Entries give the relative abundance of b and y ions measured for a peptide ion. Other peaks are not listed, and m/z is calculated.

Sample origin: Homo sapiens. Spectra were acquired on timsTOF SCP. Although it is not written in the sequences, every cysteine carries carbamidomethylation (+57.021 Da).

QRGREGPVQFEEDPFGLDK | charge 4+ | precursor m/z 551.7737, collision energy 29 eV
440.741 71 b8++
504.770 94 b9++
579.314 61 y5
676.366 16 y6
684.354 59 b6
707.347 54 b12++
764.861 100 b13++
791.393 20 y7

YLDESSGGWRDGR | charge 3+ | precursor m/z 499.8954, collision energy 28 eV
232.140 46 y2
277.155 33 b2
392.182 41 b3
402.199 100 y7++
489.231 78 y9++
553.752 62 y10++
611.266 77 y11++
667.808 58 y12++
890.423 41 y8
977.455 35 y9

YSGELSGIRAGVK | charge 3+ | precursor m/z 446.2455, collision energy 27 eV
394.243 50 y8++
437.167 50 b4
450.785 100 y9++
530.341 42 y5
543.817 31 y11++
587.333 32 y12++
643.425 30 y6
700.446 24 y7
787.478 27 y8
900.562 18 y9

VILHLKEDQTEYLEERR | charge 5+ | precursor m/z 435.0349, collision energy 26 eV
230.635 79 y3++
351.698 83 y5++
433.230 62 y6++
460.263 39 y3
474.779 63 b8++
497.751 100 y7++
548.275 68 y8++
576.387 35 b5
589.305 29 y4
612.304 62 y9++
702.389 74 y5
704.482 47 b6
734.339 54 y11++
791.927 5 b13++
798.387 20 y12++
854.929 24 y13++

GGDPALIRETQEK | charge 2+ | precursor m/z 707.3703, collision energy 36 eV
230.077 55 b3
327.130 49 b4
398.167 100 b5
404.214 61 y3
505.262 63 y4
511.251 67 b6
624.335 60 b7
634.304 58 y5
780.436 48 b8
790.405 37 y6
903.489 18 y7
909.479 18 b9
1010.527 29 b10
1016.573 31 y8
1087.611 41 y9
1138.585 27 b11
1184.663 34 y10
1267.628 34 b12

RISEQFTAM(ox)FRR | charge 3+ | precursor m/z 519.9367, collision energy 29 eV
348.684 83 y5++
357.224 70 b3
381.201 100 b6++
399.208 76 y6++
431.725 74 b7++
472.742 93 y7++
478.288 56 y3
486.267 90 b4
614.326 89 b5
625.324 42 y4
644.809 74 y10++
692.346 56 b11++
696.361 88 y5
701.351 96 y11++
761.394 36 b6
797.409 40 y6
862.442 29 b7

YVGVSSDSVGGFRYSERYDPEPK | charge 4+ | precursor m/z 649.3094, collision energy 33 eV
244.166 31 y2
263.139 30 b2
320.160 68 b3
373.208 26 y3
470.261 100 y4
506.261 19 b5
720.349 44 y11++
795.352 27 b8
822.394 34 y13++
904.452 13 y7
923.940 29 b17++
943.955 30 y16++
1001.469 32 y17++
1005.471 14 b18++
1044.985 23 y18++
1088.501 24 y19++
1166.546 29 y21++